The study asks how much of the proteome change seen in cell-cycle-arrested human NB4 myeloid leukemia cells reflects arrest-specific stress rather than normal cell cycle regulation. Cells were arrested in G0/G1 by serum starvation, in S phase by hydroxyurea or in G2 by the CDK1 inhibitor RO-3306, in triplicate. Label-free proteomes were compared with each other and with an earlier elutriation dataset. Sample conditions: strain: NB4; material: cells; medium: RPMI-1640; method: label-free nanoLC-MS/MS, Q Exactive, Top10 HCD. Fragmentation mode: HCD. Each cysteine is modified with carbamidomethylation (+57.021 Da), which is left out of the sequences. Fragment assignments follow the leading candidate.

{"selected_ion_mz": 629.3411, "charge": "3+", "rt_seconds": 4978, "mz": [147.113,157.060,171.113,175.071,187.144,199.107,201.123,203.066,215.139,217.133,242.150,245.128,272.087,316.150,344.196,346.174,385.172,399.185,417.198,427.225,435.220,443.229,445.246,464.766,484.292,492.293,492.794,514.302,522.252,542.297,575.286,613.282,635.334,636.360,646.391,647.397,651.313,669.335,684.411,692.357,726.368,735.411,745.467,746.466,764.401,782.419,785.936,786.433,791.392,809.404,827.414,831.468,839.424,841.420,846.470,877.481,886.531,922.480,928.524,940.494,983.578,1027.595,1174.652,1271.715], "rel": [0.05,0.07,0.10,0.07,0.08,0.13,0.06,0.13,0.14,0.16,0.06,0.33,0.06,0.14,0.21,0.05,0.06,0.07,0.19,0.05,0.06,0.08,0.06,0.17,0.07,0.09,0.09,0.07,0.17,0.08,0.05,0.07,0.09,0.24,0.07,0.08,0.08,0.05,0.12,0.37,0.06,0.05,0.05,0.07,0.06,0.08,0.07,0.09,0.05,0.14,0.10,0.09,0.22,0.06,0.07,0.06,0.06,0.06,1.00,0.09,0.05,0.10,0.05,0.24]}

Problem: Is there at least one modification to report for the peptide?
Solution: No.

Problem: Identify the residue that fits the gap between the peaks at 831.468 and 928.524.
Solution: Here the gap is 97.056, a match for proline (P) with its residue mass of 97.053.

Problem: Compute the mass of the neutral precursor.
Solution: Multiplying (m/z − 1.00728) by 3 gives a neutral mass of 1885.001 Da.

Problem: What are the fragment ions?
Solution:
y(1) +K: 147.113
y(4) +SHL: 484.292
y(6) +TV: 684.411
y(7) +F: 831.468
y(8) +P: 928.524
y(8)²⁺: 464.766
y(9) +V: 1027.595
y(9)²⁺: 514.302
y(10) +F: 1174.652
y(11) +P: 1271.715
y(11)²⁺: 636.360
y(13)²⁺ +PT: 735.411
y(14)²⁺ +T: 785.936
b(2) +SD: 203.066
b(3) +I: 316.150
b(4) +T: 417.198
b(4)-H2O: 399.185
a(2): 175.071
TP-CO internal: 171.113
IT-CO internal: 187.144
TP internal: 199.107
TV internal: 201.123
IT internal: 215.139
PF-CO internal: 217.133
PF internal: 245.128
PFV internal: 344.196
TPF internal: 346.174
FTVS internal: 435.220
PTPF internal: 443.229
TPFV internal: 445.246
PTPFV internal: 542.297
PFTVSH internal: 669.335
y(14)²⁺ isotope: 786.433

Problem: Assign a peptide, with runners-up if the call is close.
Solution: SDITPTPFVPFTVSHLK
Match confidence: firm

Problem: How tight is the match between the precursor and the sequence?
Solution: That is an error of +1.5 ppm, since the calculated m/z is 629.3401.

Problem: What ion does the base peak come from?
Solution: Identity of m/z 928.524: y(8) - the last 8 residues (PFTVSHLK), charge 1+.

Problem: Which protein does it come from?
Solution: Phosphopentomutase (PGM2, Q96G03), residues 139 to 155.

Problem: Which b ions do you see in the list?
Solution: b2, b3 and b4.